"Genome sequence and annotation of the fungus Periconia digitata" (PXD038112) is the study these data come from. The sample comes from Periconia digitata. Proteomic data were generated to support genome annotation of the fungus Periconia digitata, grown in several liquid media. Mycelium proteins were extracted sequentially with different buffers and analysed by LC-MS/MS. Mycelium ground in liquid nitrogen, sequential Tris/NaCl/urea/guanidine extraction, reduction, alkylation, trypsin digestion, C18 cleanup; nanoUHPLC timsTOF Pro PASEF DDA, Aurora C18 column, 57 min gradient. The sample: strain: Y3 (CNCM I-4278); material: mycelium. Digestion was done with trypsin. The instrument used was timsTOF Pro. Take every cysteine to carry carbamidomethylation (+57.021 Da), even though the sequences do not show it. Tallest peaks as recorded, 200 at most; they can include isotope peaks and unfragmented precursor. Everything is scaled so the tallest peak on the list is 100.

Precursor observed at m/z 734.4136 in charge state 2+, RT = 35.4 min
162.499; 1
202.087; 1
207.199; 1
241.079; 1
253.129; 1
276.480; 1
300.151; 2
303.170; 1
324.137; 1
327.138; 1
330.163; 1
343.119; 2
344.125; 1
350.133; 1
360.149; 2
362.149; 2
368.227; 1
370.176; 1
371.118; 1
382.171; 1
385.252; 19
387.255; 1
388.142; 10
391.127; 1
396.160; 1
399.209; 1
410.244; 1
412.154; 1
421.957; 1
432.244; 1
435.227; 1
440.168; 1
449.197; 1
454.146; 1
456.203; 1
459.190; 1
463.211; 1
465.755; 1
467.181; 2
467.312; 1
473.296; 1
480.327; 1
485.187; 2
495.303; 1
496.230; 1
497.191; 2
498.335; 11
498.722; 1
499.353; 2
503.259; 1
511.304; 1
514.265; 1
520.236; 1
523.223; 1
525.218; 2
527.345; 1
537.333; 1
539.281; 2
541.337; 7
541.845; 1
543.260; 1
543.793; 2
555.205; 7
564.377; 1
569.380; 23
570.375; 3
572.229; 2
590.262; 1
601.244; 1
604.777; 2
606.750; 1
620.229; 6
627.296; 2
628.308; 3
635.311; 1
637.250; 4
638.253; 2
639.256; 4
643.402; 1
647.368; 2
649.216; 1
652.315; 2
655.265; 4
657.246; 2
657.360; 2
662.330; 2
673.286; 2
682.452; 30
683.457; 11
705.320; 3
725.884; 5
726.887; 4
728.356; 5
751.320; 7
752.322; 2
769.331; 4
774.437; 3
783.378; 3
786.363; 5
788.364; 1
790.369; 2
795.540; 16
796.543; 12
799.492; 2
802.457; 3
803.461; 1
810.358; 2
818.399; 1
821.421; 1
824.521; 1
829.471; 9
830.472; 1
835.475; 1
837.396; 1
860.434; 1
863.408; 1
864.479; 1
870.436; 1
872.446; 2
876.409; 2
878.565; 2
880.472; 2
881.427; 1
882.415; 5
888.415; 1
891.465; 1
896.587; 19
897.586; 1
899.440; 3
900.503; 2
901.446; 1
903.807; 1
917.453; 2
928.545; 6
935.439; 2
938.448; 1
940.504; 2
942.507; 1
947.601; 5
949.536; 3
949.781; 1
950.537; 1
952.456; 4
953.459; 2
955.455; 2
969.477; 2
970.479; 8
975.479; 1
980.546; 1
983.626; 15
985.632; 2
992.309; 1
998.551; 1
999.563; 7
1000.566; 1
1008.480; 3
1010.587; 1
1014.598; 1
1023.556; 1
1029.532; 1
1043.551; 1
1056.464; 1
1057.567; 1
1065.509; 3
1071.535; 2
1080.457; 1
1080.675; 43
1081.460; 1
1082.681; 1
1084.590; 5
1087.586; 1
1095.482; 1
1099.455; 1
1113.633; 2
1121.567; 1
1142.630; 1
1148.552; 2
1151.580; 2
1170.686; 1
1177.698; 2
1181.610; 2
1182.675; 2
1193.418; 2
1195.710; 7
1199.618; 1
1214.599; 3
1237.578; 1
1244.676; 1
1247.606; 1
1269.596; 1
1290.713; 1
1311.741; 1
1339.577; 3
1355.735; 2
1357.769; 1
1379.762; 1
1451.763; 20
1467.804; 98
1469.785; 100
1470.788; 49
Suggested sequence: TGDNPSTILALPLR
Confidence: confident, 99%
Elemental formula: C64H110N18O21 | Calculated mass: 1466.8093 Da | Mass error: +2.3 ppm | Backbone bonds with an ion: 8 of 13 | Source protein: Xylulose kinase (PDIGIT_LOCUS10072, A0A9W4XTF0) | Residues: 287-300 | Species: Periconia digitata | Residues whose order the peaks leave open: T1-N4, P12-R14
Fragment assignments:
prec+ 1467.804
y10+ 1080.675
y6+ 682.452
y5+ 569.380
y8+ 896.587
y3+ 385.252
y7+ 795.540
y9+ 983.626
y7+ M+1 796.543
y4+ 498.335
y6+ M+1 683.457
b4+ 388.142
b10+ 970.479
b6-NH3+ 555.205
prec-NH3++ 725.884
b8+ 786.363
b9-NH3+ 882.415
b10-H2O+ 952.456
b7-H2O+ 655.265
b8-NH3+ 769.331
b9+ 899.440
b10-H2O+ M+1 953.459
a4+ 360.149
b6+ 572.229
y8-H2O+ 878.565
b5+ 485.187
b5-H2O+ 467.181
b7+ 673.286
y11-NH3+ 1177.698
y8+ M+1 897.586
y4-H2O+ 480.327
b4-NH3+ 371.118
y3-NH3+ 368.227
b9-H2O+ 881.427